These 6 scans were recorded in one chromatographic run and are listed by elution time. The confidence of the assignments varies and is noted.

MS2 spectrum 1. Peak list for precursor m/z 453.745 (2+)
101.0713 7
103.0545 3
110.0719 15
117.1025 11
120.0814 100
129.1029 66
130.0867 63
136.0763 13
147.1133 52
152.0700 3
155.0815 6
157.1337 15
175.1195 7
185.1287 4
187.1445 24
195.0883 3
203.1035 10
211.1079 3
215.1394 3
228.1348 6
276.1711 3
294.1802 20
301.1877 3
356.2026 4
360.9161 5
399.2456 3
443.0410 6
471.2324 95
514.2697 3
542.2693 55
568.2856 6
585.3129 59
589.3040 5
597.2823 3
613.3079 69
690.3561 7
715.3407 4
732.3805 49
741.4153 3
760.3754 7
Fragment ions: {"y1 +K": 147.1133, "y2 +F": 294.1802, "b4": 356.2026, "b5 +D": 471.2324, "b6 +A": 542.2693, "b7 +A": 613.3079, "b8 +F": 760.3754, "y1-H2O": 129.1029, "y1-NH3": 130.0867, "y2-H2O": 276.1711, "a7": 585.3129, "a8": 732.3805, "imm. F": 120.0814}
Proposed sequence: RGAADAAFK
Conf.: probable, 85%

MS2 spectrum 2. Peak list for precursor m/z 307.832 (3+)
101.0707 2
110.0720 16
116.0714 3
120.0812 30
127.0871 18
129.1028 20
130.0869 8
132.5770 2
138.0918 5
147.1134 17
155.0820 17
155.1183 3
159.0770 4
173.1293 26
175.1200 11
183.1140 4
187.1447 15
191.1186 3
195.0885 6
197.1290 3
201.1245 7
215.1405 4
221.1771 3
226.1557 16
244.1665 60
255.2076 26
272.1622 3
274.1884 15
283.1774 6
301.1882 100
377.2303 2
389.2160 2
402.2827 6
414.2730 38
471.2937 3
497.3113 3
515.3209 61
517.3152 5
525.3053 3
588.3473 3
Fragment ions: -
Proposed sequence: not identified

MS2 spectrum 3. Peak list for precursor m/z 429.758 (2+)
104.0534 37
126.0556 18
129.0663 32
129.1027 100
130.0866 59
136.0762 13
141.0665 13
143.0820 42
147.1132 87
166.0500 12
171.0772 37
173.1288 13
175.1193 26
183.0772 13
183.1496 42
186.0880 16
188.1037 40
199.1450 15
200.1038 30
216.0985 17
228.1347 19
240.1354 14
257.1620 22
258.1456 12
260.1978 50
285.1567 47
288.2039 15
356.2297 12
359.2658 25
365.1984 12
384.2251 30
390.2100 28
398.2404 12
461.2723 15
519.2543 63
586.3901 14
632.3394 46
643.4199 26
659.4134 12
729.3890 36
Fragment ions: {"y1 +K": 147.1132, "y2 +I": 260.1978, "y3 +V": 359.2658, "y6 +GAV": 586.3901, "y7 +G": 643.4199, "b2 +NT": 216.0985, "y1-H2O": 129.1027, "y1-NH3": 130.0866, "a2": 188.1037, "internal GGA": 186.0880, "internal GAV": 228.1347, "internal GGAV": 285.1567}
Proposed sequence: NTGGAVVIK
Conf.: probable, 90%

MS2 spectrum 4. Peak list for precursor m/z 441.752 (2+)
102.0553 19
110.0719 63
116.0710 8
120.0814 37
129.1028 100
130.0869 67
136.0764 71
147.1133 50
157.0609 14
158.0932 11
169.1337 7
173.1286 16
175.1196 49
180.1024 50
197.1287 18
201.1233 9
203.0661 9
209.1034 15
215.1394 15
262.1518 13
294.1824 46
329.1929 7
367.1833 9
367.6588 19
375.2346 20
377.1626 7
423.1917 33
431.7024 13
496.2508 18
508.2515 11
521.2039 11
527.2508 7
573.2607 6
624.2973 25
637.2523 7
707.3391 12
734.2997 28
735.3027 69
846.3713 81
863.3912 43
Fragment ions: -
Proposed sequence: unidentified

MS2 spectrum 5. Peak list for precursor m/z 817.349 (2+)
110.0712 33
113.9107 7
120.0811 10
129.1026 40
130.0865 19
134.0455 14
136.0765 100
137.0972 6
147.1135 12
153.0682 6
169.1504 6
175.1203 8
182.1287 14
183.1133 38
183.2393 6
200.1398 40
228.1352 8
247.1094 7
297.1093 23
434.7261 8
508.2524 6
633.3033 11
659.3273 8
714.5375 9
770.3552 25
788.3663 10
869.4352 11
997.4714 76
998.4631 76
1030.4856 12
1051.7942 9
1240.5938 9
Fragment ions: -
Proposed sequence: unassigned

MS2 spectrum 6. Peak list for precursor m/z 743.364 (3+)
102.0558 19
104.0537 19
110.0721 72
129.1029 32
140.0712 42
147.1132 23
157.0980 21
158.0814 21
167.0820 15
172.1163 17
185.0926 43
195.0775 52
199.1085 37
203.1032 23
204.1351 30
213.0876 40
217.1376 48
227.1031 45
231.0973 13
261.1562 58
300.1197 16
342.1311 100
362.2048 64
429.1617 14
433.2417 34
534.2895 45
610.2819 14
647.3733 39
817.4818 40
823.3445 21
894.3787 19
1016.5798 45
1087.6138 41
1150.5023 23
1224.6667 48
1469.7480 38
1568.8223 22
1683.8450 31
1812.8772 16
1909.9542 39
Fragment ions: -
Proposed sequence: no confident match
Seems to contain ions of: ETSPEDVGGMHAAQGILTATGGK/3 at m/z 743.03, with y1 147.1132, y2 204.1351, b2 231.0973, y3 261.1562, y4 362.2048, y5 433.2417, y6 534.2895, y7 647.3733, y9 817.4818, y11 1016.5798, y12 1087.6138, y13 1224.6667, y16 1469.7480, y17 1568.8223, y18 1683.8450, y20 1909.9542

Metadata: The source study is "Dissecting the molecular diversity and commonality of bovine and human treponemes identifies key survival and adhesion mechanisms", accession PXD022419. Sample conditions: organism: Treponema sp. T19; material: cell pellet. The protein sample was treated with trypsin for digestion. Spectra were acquired on Q Exactive.